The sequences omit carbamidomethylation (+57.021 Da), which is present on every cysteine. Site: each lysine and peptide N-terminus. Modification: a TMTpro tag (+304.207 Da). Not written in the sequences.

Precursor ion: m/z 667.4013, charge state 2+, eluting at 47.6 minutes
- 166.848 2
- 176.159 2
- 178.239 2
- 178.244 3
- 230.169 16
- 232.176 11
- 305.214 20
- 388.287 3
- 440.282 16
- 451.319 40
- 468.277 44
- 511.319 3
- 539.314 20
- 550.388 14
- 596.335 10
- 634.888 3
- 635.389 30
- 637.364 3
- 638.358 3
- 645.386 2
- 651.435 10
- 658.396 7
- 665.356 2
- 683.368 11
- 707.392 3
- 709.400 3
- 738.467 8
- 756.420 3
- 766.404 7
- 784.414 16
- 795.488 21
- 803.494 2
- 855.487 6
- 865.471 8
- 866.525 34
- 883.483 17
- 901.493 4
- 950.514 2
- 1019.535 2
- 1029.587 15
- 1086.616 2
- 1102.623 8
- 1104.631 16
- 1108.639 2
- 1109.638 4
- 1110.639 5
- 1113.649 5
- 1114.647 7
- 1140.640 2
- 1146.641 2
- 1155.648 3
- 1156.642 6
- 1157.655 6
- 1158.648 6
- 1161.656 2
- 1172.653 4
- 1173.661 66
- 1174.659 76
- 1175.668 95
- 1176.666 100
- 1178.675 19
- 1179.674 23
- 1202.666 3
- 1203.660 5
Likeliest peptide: YAGSTVK, almost certain
Bonds covered: 6 of 6
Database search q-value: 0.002
Source protein: Thioredoxin reductase 1, cytoplasmic (TXNRD1, Q16881)
Location: 508-514
Species: Homo sapiens
Observed mass: 1332.788 Da
Cleavage: one end was not made by the enzyme
Interpreted peaks: 305.214 (intact tag), 440.282 (a1), 451.319 (y1), 468.277 (b1), 511.319 (a2), 539.314 (b2), 550.388 (y2), 596.335 (b3), 651.435 (y3), 658.396 (prec-H2O 2+), 665.356 (b4-H2O), 683.368 (b4), 738.467 (y4), 756.420 (a5), 766.404 (b5-H2O), 784.414 (b5), 795.488 (y5), 855.487 (a6), 865.471 (b6-H2O), 866.525 (y6), 883.483 (b6)

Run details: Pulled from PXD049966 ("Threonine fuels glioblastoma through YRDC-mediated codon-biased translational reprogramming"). Biological source: Homo sapiens. Sample conditions: strain: GSC456; material: glioblastoma stem cells; health: glioblastoma; fraction: 04. Peptides were produced with trypsin as the protease. The mass spectrometer used was Orbitrap Fusion Lumos, with HCD as the fragmentation method.